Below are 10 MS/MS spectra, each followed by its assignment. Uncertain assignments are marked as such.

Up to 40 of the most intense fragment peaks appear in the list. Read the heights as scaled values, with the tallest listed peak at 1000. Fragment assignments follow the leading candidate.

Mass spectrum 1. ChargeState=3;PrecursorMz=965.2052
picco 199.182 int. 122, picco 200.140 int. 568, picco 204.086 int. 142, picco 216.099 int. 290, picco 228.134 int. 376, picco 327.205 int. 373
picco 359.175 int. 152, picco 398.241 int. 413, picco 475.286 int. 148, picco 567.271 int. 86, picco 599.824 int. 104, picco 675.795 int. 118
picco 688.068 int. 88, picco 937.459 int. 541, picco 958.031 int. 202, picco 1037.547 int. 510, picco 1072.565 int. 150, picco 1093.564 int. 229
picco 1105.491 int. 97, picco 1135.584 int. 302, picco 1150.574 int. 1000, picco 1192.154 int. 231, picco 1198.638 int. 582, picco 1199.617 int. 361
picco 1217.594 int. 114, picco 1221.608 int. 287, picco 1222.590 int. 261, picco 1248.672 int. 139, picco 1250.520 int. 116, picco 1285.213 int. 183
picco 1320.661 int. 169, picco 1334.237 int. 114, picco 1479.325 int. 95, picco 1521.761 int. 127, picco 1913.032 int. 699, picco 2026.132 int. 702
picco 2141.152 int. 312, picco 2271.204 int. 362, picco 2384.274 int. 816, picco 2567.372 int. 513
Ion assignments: 1037.547 (y8), 1913.032 (y16), 2026.132 (y17 +L), 2141.152 (y18 +D), 1135.584 (y19²⁺ +E), 1192.154 (y20²⁺ +L), 1248.672 (y21²⁺ +I), 2567.372 (y22 +A), 228.134 (b2 +NI), 327.205 (b3 +V), 398.241 (b4 +A), 1198.638 (b21²⁺), 200.140 (a2)
Potential peptides: {"NIVAILEDLPSLRPPIDHLC(cam)ELLPR": "90%"}
Chemical formula: C130H217N35O37S
Theoretical neutral mass: 2892.5895 Da
Bonds covered: 10 of 24
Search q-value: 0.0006

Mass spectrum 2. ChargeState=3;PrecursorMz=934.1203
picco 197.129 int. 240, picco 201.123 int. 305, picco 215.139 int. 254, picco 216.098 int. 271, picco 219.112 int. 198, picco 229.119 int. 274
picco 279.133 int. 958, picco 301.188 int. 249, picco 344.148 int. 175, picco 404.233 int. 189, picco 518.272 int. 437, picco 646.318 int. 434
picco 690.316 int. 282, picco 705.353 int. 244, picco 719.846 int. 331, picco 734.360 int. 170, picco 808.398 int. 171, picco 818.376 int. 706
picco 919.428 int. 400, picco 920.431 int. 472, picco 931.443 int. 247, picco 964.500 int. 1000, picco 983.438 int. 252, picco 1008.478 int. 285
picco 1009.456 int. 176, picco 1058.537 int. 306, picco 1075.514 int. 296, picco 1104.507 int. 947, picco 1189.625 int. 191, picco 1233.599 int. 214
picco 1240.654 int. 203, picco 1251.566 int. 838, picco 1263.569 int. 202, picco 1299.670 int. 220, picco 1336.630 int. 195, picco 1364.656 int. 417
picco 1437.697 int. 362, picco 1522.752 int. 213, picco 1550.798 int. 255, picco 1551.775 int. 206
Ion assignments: 404.233 (y3 +WAK), 518.272 (y4 +N), 216.098 (b3 +SGA), 808.398 (b8), 964.500 (b9 +R), 1437.697 (b13), 201.123 (y2-NH3)
Potential peptides: {"SGAFGQLFRPDNFIFGQTGAGNNWAK": "90%"}
Chemical formula: C128H182N36O36
Theoretical neutral mass: 2799.3517 Da
Bonds covered: 6 of 25
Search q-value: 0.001

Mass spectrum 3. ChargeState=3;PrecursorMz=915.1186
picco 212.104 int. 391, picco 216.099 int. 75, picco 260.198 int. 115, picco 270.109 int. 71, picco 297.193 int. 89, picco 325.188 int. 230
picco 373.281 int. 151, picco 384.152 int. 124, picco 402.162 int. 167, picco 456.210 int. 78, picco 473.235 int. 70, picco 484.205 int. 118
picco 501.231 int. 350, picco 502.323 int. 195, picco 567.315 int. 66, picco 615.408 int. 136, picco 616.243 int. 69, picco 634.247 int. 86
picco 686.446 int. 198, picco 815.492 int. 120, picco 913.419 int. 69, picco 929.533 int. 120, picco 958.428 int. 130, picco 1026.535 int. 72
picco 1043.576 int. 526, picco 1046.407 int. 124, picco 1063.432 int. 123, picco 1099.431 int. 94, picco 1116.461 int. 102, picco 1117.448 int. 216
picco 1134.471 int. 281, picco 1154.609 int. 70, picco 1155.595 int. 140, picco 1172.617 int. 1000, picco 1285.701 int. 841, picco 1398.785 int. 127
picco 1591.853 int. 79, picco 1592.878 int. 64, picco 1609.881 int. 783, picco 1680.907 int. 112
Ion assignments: 260.198 (y2 +LK), 373.281 (y3 +L), 502.323 (y4 +E), 615.408 (y5 +L), 686.446 (y6 +A), 815.492 (y7 +E), 929.533 (y8 +N), 1043.576 (y9 +N), 1172.617 (y10 +E), 1285.701 (y11 +L), 1398.785 (y12 +I), 1609.881 (y14 +PN), 1680.907 (y15 +A), 402.162 (b4), 501.231 (b5 +V), 1063.432 (b11), 1134.471 (b12 +A), 1154.609 (y10-H2O), 1155.595 (y10-NH3), 270.109 (b3-H2O), 384.152 (b4-H2O), 484.205 (b5-NH3), 1046.407 (b11-NH3), 1116.461 (b12-H2O), 1117.448 (b12-NH3), 473.235 (a5), 212.104 (int. PN), 216.099 (int. TN), 325.188 (int. PNI), 567.315 (int. PNILE)
Potential peptides: {"DATNVGDEGGFAPNILENNEALELLK": "99%"}
Chemical formula: C118H187N31O44
Theoretical neutral mass: 2742.3348 Da
Bonds covered: 15 of 25
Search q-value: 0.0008

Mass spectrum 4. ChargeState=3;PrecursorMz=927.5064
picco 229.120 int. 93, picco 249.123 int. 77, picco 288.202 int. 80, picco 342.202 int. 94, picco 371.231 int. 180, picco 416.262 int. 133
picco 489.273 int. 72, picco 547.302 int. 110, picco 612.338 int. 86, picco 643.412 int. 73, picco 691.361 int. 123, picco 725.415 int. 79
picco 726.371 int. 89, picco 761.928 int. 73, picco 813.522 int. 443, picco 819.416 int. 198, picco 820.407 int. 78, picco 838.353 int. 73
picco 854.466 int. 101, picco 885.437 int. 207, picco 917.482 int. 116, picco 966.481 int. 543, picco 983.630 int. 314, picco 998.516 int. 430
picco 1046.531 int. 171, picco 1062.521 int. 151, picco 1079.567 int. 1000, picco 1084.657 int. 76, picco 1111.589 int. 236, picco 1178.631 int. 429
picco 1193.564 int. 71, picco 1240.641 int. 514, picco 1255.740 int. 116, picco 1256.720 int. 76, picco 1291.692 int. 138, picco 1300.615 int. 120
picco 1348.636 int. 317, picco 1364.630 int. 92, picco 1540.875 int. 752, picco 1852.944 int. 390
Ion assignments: 643.412 (y7), 813.522 (y9 +GL), 983.630 (y11 +GI), 1084.657 (y12 +T), 1255.740 (y14 +GN), 1540.875 (y17 +PTS), 612.338 (b6), 885.437 (b9 +GDT), 998.516 (b10 +I), 1111.589 (b11 +I), 1240.641 (b12 +E), 371.231 (y4-NH3), 761.928 (y17-H2O²⁺), 547.302 (b11-H2O²⁺)
Potential peptides: {"DGTLKPGDTIIEPTSGNTGIGLALAAAVK": "90%"}
Chemical formula: C121H206N32O42
Theoretical neutral mass: 2779.4967 Da
Bonds covered: 10 of 28
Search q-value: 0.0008

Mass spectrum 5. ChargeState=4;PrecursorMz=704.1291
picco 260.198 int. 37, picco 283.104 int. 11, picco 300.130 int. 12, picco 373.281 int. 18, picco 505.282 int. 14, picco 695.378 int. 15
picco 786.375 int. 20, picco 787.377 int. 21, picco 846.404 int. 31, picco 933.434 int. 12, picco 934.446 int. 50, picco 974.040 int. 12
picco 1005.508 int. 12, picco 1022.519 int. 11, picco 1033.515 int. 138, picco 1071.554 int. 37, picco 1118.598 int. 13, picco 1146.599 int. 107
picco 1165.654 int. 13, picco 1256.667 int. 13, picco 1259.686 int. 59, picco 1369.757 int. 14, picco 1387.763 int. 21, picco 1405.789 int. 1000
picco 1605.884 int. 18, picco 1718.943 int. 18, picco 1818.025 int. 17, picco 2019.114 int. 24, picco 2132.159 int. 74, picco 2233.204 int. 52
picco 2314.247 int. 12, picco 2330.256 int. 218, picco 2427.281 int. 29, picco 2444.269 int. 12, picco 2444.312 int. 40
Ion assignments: 505.282 (y4), 846.404 (y7 +PED), 1071.554 (y9 +PK), 1256.667 (y11 +GK), 1369.757 (y12 +L), 1605.884 (y14 +HV), 1718.943 (y15 +L), 1818.025 (y16 +V), 974.040 (y17²⁺ +E), 2132.159 (y19 +NA), 2233.204 (y20 +T), 2330.256 (y21 +P), 2444.312 (y22 +N), 2427.281 (y22-NH3), 1146.599 (b22-NH3²⁺), 300.130 (int. GQN)
Potential peptides: {"ALGQNPTNAEVLHVLGKPKPEDMQVK": "99%"}
Chemical formula: C123H205N35O38S
Theoretical neutral mass: 2812.4905 Da
Bonds covered: 13 of 25
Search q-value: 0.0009

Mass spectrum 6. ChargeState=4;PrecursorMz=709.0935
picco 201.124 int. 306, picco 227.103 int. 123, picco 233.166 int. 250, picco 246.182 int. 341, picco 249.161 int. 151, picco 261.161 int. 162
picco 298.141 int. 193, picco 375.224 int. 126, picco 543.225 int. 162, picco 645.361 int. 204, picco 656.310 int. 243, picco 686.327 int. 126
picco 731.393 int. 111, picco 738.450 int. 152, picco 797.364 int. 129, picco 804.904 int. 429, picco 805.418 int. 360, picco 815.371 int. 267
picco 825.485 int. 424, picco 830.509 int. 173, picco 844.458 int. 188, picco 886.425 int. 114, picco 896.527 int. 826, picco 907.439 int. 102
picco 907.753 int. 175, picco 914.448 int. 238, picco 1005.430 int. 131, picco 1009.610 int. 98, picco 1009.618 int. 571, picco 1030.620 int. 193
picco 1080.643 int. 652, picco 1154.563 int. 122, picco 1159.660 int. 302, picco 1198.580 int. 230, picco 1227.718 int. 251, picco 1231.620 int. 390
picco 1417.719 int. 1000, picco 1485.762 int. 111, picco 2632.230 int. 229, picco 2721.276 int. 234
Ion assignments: 246.182 (y2 +VK), 375.224 (y3 +E), 738.450 (y6 +HLI), 825.485 (y7 +S), 896.527 (y8 +A), 1009.610 (y9 +L), 1080.643 (y10 +A), 1227.718 (y11 +F), 907.439 (y24³⁺), 201.124 (b2 +LS), 1005.430 (b9), 298.141 (b3-H2O)
Potential peptides: {"LSDVDRDGM(ox)LDDEEFALASHLIEVK": "90%"}
Chemical formula: C121H193N31O45S
Theoretical neutral mass: 2832.3488 Da
Bonds covered: 11 of 24
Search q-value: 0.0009

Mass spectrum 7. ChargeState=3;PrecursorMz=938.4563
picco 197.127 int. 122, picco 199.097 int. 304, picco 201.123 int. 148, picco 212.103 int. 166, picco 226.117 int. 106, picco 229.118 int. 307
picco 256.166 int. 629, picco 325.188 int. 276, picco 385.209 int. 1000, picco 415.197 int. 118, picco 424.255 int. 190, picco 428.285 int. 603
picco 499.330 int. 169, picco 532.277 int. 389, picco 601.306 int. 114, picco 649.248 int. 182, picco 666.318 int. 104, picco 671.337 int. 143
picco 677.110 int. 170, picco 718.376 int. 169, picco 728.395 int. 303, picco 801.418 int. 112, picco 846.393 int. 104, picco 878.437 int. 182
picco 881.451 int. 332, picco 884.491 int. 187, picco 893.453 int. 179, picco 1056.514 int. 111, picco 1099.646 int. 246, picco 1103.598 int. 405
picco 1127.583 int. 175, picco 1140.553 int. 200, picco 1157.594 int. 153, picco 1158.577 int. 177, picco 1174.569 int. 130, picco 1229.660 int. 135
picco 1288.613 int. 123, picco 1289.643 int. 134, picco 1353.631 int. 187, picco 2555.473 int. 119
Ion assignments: 428.285 (y4), 499.330 (y5 +A), 728.395 (y7 +ND), 884.491 (y9 +GV), 1056.514 (y11 +GD), 1157.594 (y12 +T), 1140.553 (y12-NH3)
Potential peptides: {"IVEFLQSYDEITAM(ox)TGDGVNDAPALK": "60%", "something unlisted": "40%"}

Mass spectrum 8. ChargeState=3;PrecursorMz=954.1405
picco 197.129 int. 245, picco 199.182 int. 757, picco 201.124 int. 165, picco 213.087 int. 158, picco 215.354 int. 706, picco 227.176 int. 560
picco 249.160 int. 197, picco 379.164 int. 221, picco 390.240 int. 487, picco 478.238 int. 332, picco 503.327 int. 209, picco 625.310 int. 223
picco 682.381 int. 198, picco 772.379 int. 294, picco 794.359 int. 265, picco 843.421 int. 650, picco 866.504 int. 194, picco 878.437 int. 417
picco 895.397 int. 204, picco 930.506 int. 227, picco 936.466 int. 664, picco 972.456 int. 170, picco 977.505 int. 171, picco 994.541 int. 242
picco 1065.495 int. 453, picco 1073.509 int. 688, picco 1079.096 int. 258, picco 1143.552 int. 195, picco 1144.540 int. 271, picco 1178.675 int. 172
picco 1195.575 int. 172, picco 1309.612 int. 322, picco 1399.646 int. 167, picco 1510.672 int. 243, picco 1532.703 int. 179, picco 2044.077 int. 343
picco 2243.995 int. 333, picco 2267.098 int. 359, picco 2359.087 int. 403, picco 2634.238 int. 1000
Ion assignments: 478.238 (y4), 625.310 (y5 +F), 772.379 (y6 +F), 843.421 (y7 +A), 972.456 (y8 +E), 1073.509 (y9 +T), 1144.540 (y10 +A), 1532.703 (y14), 2634.238 (y23), 227.176 (b2 +II), 390.240 (b3 +Y), 503.327 (b4 +L), 936.466 (b17-NH3²⁺), 199.182 (a2)
Potential peptides: {"IIYLLNQGEHFGTTEATEAFFAMTR": "90%"}
Chemical formula: C130H194N32O39S
Theoretical neutral mass: 2859.3902 Da
Bonds covered: 11 of 24
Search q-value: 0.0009

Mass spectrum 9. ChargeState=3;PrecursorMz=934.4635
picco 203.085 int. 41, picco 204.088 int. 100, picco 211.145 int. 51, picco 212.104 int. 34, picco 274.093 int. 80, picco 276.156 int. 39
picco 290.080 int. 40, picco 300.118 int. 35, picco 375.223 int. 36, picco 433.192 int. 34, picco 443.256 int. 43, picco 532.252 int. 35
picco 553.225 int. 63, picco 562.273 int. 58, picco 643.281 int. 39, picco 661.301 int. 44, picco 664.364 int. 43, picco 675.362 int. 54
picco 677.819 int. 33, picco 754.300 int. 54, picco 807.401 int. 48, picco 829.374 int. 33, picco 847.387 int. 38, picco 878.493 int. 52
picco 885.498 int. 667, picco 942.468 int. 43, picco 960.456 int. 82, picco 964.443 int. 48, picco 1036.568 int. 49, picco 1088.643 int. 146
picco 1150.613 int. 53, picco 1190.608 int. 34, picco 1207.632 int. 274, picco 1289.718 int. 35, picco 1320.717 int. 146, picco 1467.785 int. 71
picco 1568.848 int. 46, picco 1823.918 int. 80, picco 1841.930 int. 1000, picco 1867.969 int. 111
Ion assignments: 276.156 (y2 +EK), 375.223 (y3 +V), 878.493 (y7), 1088.643 (y9 +PI), 1289.718 (y12 +GGS), 1841.930 (y17), 661.301 (b6), 847.387 (b7 +W), 960.456 (b8 +L), 1823.918 (y17-H2O), 643.281 (b6-H2O), 829.374 (b7-H2O), 942.468 (b8-H2O), 211.145 (int. LP), 553.225 (int. PPEND)
Potential peptides: {"TSC(cam)QLAWLPPENDGGSPILNYIVEK": "90%"}
Chemical formula: C125H193N31O40S
Theoretical neutral mass: 2800.3742 Da
Bonds covered: 8 of 24
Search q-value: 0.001

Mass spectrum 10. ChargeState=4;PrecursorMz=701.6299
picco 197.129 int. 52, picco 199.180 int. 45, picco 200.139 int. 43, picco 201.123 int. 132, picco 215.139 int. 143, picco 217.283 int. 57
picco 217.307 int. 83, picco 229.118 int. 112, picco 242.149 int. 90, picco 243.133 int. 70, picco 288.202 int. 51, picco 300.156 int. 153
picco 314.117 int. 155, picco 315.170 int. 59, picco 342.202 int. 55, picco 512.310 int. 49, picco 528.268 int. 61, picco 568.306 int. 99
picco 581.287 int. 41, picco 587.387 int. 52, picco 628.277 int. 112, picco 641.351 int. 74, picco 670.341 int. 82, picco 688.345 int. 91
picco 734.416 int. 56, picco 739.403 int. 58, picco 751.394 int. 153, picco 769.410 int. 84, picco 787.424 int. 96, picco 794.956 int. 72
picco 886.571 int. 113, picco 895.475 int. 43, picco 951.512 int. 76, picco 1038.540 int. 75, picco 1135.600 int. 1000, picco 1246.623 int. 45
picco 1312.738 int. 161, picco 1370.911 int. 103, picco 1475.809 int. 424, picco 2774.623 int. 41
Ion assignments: 751.394 (y6), 951.512 (y8 +SI), 1038.540 (y9 +S), 1135.600 (y10 +P), 568.306 (y10²⁺), 243.133 (b2 +EI), 688.345 (b7), 787.424 (b8 +V), 1246.623 (y11-NH3), 670.341 (b7-H2O), 769.410 (b8-H2O), 215.139 (a2), 201.123 (int. IS), 229.118 (int. LD), 242.149 (int. IQ), 300.156 (int. IDA), 342.202 (int. LDL)
Potential peptides: {"EISSSLAVLDLIDAIQPSSINYDLVK": "90%"}
Chemical formula: C125H207N29O43
Theoretical neutral mass: 2802.4903 Da
Bonds covered: 7 of 25
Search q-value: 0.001

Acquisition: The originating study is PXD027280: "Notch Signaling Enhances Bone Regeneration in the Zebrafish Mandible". This sample is of Danio rerio origin. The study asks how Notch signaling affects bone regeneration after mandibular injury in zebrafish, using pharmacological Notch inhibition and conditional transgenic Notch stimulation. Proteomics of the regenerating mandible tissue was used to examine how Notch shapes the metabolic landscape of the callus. The enzyme used for digestion was trypsin. Acquired on Q Exactive HF. Peaks come from MaxQuant's processed lists, in which most multiply charged fragments are given as 1+.